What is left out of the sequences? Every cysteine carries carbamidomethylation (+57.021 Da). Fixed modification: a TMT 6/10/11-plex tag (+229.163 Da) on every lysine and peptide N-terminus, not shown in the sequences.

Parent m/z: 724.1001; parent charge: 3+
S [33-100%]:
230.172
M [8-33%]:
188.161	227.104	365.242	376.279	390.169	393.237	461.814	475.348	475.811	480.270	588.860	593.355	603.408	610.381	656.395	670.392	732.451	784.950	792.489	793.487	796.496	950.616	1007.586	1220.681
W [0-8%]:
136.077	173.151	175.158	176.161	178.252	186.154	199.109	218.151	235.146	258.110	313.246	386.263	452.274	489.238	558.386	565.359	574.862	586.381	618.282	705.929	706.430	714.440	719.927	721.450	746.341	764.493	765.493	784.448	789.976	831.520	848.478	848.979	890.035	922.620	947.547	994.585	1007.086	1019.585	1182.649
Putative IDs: {"YSLKPEYVEQVK": 0.99}
Elemental formula: C93[13C]12H167N18[15N]3O27
Theoretical neutral mass: 2169.2654 Da
Explained intensity: 73%
Cleavages seen: 10 of 11
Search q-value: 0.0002
From protein: Nitrite and sulphite reductase 4Fe-4S region (Dhaf_0868, B8FX45)
Organism: Desulfitobacterium hafniense
Measured neutral mass: 2169.278 Da
Peak identities: imm(Y) (136.077), int(PE-CO) (199.109), int(PE) (227.104), intact tag (230.172), int(EQ) (258.110), a_1 (365.242), y_1 (376.279), int(PEY) (390.169), b_1 (393.237), a_2 (452.274), y_2 (475.348), b_4(2+) (475.811), b_2 (480.270), int(PEYV) (489.238), int(SLK) (558.386), a_3 (565.359), y_3-NH3 (586.381), b_6(2+) (588.860), b_3 (593.355), y_3 (603.408), int(PEYVE) (618.282), b_7(2+) (670.392), y_4-H2O (714.440), b_8(2+) (719.927), y_4 (732.451), int(PEYVEQ) (746.341), b_9(2+) (784.448), b_9(2+) iso1 (784.950), y_5 (831.520), b_10(2+) (848.478), b_10(2+) iso1 (848.979), a_4 (922.620), b_4 (950.616), y_6 (994.585), y_8 (1220.681)

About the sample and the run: This one is from Desulfitobacterium hafniense DCB-2. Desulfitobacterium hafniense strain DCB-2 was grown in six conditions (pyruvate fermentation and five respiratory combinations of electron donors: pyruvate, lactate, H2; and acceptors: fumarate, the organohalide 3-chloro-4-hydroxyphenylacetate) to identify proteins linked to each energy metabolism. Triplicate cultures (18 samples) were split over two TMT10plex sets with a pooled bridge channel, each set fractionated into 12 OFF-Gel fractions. The proteins were cleaved with trypsin. Note that the data were acquired on Orbitrap Fusion Lumos with HCD fragmentation.